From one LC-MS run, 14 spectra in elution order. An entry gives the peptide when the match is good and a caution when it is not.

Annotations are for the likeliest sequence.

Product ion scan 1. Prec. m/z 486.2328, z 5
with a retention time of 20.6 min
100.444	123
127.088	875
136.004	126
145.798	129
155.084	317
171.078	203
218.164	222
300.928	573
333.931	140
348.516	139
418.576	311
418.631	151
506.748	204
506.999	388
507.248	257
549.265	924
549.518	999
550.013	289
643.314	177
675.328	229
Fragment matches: none
Candidate: unassigned

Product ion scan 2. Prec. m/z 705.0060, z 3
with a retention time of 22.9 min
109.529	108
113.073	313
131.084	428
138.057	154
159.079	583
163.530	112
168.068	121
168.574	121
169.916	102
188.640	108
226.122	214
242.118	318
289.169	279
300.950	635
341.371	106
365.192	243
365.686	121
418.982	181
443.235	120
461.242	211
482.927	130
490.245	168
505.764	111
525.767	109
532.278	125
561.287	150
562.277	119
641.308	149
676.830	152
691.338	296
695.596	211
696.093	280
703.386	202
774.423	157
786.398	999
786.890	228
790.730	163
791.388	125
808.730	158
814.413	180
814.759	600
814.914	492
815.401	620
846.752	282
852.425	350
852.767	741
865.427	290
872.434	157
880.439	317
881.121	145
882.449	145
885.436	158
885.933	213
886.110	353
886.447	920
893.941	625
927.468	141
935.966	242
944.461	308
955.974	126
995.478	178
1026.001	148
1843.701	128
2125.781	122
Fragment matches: none
Candidate: none found

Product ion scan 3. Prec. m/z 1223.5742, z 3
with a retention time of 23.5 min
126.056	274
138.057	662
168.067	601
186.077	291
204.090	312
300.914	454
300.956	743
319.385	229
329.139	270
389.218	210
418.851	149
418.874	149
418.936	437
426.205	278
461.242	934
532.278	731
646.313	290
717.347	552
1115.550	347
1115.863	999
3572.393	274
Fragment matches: none
Candidate: not identified

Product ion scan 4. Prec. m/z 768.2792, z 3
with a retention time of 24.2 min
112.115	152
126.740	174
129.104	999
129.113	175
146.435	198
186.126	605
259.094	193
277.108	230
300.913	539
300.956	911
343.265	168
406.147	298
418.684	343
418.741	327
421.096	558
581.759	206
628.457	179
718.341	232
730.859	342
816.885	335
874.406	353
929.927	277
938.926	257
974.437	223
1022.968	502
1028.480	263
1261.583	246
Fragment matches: none
Candidate: no reliable match

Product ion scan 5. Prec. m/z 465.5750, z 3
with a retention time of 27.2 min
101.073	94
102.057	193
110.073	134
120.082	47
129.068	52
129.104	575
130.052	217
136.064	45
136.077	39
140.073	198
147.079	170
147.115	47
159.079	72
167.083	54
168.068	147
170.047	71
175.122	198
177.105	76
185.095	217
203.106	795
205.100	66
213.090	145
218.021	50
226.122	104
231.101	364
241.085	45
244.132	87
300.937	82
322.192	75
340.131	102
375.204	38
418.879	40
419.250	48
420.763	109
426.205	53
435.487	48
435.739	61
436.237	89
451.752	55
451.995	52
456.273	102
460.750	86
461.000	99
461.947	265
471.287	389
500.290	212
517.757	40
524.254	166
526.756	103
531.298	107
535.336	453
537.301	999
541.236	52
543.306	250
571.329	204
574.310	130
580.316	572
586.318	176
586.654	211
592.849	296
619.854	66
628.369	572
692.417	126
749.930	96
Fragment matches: none
Candidate: no peptide assigned

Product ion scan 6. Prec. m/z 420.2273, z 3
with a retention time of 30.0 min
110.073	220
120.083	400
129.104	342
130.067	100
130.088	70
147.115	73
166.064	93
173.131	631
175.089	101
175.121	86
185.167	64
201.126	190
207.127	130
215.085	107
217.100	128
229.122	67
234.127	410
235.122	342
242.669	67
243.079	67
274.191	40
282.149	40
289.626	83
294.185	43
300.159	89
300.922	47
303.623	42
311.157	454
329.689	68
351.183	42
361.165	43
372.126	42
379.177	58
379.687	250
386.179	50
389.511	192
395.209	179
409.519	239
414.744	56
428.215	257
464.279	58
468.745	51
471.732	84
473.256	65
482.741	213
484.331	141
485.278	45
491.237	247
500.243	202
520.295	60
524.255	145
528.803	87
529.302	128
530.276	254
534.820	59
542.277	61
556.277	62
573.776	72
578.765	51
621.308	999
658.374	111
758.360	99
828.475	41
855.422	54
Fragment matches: none
Candidate: unknown

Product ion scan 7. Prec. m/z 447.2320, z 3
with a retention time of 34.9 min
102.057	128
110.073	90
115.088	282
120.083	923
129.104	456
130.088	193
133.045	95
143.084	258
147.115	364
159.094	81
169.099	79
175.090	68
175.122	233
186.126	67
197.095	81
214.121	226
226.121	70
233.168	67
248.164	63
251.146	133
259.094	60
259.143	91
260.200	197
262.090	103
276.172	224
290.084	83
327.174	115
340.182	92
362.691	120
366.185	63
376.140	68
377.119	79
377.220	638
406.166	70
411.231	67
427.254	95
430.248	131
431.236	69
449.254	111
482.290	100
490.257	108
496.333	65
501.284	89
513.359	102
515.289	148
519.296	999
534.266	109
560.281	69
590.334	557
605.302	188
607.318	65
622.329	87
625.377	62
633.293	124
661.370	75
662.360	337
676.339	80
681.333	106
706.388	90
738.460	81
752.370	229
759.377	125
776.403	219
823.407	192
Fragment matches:
147.115: y1 +K
260.200: y2 +I
496.333: y4 +HV
625.377: y5 +E
738.460: y6 +I
482.290: y8^2+ +PQ
590.334: y10^2+ +ES
290.084: b2 +C(+57.02)E
377.119: b3 +S
129.104: y1-H2O
130.088: y1-NH3
133.045: a1
262.090: a2
102.057: immonium E
110.073: immonium H
Candidate: C(+57.02)ESPQIEHVIK
Probability: 0.90
Calculated mass: 1338.6602 Da | Share of listed intensity explained: 24%
Apparently also in the isolation window: FKEEFAAAATTR [z=3] - y1 175.122, b2 276.172, y3 377.220, y5 519.296, b4 534.266, y7 661.370, b5 681.333, b6 752.370, b7 823.407

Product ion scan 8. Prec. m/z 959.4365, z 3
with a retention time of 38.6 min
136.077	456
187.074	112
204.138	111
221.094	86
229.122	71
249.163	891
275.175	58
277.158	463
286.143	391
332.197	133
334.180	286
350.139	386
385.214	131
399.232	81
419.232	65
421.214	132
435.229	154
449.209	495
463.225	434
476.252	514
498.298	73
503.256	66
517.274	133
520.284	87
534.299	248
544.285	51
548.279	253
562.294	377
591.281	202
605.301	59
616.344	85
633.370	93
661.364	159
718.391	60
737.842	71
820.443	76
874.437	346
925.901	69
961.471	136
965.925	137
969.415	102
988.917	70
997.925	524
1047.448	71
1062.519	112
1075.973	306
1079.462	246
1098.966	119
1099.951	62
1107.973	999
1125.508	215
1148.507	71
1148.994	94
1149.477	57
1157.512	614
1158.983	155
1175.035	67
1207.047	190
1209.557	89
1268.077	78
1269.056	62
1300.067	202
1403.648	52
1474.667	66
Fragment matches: none
Candidate: no reliable match

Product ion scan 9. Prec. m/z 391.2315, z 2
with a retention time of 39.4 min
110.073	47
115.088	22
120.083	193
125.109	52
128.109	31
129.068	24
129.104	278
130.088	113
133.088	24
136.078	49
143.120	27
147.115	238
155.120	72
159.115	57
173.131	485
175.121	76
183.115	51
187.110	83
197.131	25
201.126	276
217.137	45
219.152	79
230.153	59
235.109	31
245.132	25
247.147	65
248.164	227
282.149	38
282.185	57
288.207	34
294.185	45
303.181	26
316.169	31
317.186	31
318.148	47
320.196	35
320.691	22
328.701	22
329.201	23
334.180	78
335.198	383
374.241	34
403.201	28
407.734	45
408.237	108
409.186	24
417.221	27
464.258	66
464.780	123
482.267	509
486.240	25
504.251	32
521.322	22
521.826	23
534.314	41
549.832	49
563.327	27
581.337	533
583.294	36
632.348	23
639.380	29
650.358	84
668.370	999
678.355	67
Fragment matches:
147.115: y1 +K
248.164: y2 +T
335.198: y3 +S
482.267: y4 +F
581.337: y5 +V
668.370: y6 +S
201.126: b2 +LS
129.104: y1-H2O
130.088: y1-NH3
230.153: y2-H2O
317.186: y3-H2O
464.258: y4-H2O
563.327: y5-H2O
650.358: y6-H2O
183.115: b2-H2O
282.185: b3-H2O
173.131: a2
159.115: int SV-CO
187.110: int SV
219.152: int VF-CO
235.109: int FS
247.147: int VF
316.169: int SVF-H2O
334.180: int SVF
120.083: immonium F
Candidate: LSVFSTK
Probability: 0.99
Calculated mass: 780.4382 Da | Share of listed intensity explained: 76%

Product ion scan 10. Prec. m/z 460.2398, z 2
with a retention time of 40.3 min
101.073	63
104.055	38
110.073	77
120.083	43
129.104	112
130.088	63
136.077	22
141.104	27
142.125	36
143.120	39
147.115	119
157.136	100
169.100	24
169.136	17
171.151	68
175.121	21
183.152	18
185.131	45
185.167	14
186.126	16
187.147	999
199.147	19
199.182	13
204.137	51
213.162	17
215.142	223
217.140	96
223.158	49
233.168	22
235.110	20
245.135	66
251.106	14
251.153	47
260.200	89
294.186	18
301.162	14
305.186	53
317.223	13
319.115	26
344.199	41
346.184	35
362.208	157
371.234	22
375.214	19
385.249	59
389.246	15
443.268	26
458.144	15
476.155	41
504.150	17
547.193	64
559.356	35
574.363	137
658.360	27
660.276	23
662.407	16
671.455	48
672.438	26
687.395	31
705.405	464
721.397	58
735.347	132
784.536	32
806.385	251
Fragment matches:
147.115: y1 +K
260.200: y2 +I
389.246: y3 +E
735.347: y6 +EC(+57.02)G
185.131: b2 +AI
660.276: b6
129.104: y1-H2O
130.088: y1-NH3
371.234: y3-H2O
157.136: a2
Candidate: AIEC(+57.02)GEIK
Probability: 0.60
Runners-up: none of these [0.40]

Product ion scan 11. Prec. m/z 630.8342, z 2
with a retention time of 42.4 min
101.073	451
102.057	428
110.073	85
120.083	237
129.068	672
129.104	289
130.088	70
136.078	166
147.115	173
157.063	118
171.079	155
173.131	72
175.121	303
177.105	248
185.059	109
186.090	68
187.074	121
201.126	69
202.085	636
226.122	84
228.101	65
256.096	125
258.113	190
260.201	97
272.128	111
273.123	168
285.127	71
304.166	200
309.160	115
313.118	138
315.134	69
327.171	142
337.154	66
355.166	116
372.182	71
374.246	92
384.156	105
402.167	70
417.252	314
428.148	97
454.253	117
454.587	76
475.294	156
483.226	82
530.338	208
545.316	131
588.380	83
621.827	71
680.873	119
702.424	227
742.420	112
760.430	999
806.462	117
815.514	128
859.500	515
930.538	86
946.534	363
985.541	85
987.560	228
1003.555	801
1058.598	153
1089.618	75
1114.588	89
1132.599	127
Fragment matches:
147.115: y1 +K
260.201: y2 +I
475.294: y4 +NT
1132.599: y11
186.090: b2 +QG
273.123: b3 +S
129.104: y1-H2O
130.088: y1-NH3
1114.588: y11-H2O
256.096: b3-NH3
355.166: b4-NH3
101.073: a1
621.827: precursor-H2O^2+
102.057: immonium E
Candidate: QGSVDEAVNTIK
Probability: 0.80
Runners-up: QGSVEDAVNTIK [0.10]
These differ by one swap of neighbours.

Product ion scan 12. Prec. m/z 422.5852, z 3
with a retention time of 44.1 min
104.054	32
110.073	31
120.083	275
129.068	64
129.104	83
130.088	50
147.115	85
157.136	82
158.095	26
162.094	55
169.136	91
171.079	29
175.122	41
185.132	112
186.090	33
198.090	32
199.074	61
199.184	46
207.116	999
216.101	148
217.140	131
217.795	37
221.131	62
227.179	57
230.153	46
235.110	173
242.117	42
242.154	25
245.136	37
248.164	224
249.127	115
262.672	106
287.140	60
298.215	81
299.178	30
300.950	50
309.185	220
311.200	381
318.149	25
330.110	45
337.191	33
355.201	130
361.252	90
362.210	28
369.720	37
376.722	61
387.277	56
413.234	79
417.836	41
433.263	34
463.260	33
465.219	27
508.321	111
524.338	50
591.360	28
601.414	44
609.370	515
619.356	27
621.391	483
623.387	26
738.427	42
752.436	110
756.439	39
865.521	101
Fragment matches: none
Candidate: no reliable match

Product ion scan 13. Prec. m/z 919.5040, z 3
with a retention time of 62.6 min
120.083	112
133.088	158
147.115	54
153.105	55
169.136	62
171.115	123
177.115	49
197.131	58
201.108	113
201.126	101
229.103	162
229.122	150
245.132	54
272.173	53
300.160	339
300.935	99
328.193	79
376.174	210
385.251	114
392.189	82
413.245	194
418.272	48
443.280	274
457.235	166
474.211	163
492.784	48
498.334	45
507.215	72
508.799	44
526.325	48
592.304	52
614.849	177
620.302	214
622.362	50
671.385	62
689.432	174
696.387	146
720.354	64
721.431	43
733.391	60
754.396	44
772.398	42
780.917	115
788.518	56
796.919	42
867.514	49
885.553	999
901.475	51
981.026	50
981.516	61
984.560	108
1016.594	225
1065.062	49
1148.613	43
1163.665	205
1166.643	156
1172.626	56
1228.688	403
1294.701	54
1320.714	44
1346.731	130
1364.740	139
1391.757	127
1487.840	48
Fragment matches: none
Candidate: unknown

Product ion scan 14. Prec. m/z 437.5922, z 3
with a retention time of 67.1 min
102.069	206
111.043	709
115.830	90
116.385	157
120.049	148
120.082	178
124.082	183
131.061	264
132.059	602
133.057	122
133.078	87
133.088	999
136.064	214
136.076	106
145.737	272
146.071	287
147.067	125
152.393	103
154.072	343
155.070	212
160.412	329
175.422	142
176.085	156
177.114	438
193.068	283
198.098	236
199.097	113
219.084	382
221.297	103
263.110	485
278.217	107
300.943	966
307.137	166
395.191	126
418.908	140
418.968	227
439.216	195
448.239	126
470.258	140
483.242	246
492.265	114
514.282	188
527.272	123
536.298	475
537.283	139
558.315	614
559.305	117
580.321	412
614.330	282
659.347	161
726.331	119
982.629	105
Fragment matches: none
Candidate: none found

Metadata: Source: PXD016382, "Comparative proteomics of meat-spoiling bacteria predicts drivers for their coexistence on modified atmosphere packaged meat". Recorded for this sample: material: bacterial cells; medium: meat simulation medium; time: exponential growth phase. Protein cleavage by trypsin. Data were collected with HCD fragmentation on Q Exactive HF-X.